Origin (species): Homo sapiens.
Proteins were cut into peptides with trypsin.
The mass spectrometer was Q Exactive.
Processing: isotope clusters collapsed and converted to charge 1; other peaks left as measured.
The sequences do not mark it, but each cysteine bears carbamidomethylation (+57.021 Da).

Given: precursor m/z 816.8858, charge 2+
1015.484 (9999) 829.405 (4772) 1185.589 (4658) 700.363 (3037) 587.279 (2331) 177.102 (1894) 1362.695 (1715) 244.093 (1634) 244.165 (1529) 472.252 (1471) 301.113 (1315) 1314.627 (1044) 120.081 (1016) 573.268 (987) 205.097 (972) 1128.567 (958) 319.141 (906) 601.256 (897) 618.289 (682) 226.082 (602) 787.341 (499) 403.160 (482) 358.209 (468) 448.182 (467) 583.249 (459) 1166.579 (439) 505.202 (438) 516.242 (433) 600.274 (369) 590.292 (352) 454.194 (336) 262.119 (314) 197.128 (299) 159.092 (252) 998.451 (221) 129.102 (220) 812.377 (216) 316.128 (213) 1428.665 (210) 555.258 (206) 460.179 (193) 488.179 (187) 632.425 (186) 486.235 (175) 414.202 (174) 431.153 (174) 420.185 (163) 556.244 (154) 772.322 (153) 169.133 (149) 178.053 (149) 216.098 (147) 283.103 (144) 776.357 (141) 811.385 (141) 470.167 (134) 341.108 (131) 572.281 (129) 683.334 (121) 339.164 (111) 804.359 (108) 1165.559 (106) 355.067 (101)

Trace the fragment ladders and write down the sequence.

The precursor at m/z 816.8858 with charge 2+ has a neutral mass of 1631.757 Da.

From the C-terminus, the y series, with water plus one proton (19.018) as its origin:
y2 244.165: +225.147 = possibly K + P (order not shown)
y3 358.209: +114.044 = N
y4 472.252: +114.043 = N
y5 587.279: +115.027 = D
y6 700.363: +113.084 = L/I
y7 829.405: +129.042 = E
y8 1015.484: +186.079 = W
y9 1128.567: +113.083 = L/I
y10 1185.589: +57.022 = G
y11 1314.627: +129.038 = E
y12 1428.665: +114.038 = N
From the last y ion to the intact peptide (MH+): 204.10 = possibly F + G (order not shown)

Stepping through the b ions from the N-terminus, beginning from a proton (1.007):
b2 205.097: +204.090 = possibly F + G (order not shown)
b3 319.141: +114.044 = N
b4 448.182: +129.041 = E
b5 505.202: +57.020 = G
b6 618.289: +113.087 = L/I

These singly charged ions give only part of the sequence: <204.090>NEGLWELDNN<225.147>. L = Leu or Ile.

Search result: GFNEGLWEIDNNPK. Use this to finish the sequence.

204.090 = GF (calculated 204.090)
225.147 = PK (calculated 225.148)
Total: 1631.758 Da calculated, 1631.757 Da from the precursor.

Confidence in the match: very strong, 99%
Explained peaks:
ion	m/z
y8	1015.484
y7	829.405
y10	1185.589
y6	700.363
y5	587.279
a2	177.102
internal-NE	244.093
y2	244.165
y4	472.252
internal-NEG	301.113
y11	1314.627
imm F	120.081
b2	205.097
y9	1128.567
b3	319.141
b6-NH3	601.256
b6	618.289
internal-NE-H2O	226.082
b7-NH3	787.341
y3	358.209
b4	448.182
b5	505.202
b6-H2O	600.274
a6	590.292
internal-FN	262.119
imm W	159.092
y8-NH3	998.451
y1-H2O	129.102
y7-NH3	812.377
internal-WE	316.128
y12	1428.665
b5-NH3	488.179
internal-EGLW	486.235
b4-NH3	431.153
a4	420.185
internal-NE-CO	216.098
internal-NEG-H2O	283.103
y6-NH3	683.334